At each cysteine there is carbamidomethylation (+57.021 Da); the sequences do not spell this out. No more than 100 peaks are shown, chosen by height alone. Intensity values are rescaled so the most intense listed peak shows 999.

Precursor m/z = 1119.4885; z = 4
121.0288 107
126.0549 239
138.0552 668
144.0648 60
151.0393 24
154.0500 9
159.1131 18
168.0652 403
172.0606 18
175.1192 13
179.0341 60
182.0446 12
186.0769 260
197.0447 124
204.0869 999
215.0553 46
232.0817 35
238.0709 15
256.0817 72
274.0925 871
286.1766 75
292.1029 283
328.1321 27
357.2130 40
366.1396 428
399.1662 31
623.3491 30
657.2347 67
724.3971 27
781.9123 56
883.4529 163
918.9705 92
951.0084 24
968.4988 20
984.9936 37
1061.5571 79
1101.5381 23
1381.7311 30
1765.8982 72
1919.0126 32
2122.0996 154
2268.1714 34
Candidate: SVVAPATDGGLN[+2553.9097]LTSTFLR as its M+2 isotope
Assignment confidence: 0.90
Elemental formula: C182H298N30O98
Theoretical neutral mass: 4471.9257 Da
Share of listed intensity explained: 79%
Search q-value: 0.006
Precursor neutral mass: 4473.925 Da (M+2 peak)
Peak annotations: {"138.0552": "HexNAc fragment", "144.0648": "HexNAc fragment", "159.1131": "a2", "168.0652": "HexNAc-2H2O", "175.1192": "y1", "186.0769": "HexNAc-H2O", "204.0869": "HexNAc", "274.0925": "NeuAc-H2O", "286.1766": "b3", "292.1029": "NeuAc", "357.2130": "b4", "366.1396": "HexHexNAc", "623.3491": "y5", "657.2347": "HexHexNAcNeuAc", "724.3971": "y6", "781.9123": "y15²⁺", "968.4988": "b11", "1061.5571": "Y1²⁺", "1919.0126": "Y0", "2122.0996": "Y1", "2268.1714": "Y1+Fuc"}

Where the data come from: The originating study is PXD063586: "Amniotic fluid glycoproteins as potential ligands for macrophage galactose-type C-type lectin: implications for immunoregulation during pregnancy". The sample originates from Homo sapiens. The sample: material: amniotic fluid. The sample was digested using trypsin. Data were collected on Orbitrap Exploris 480.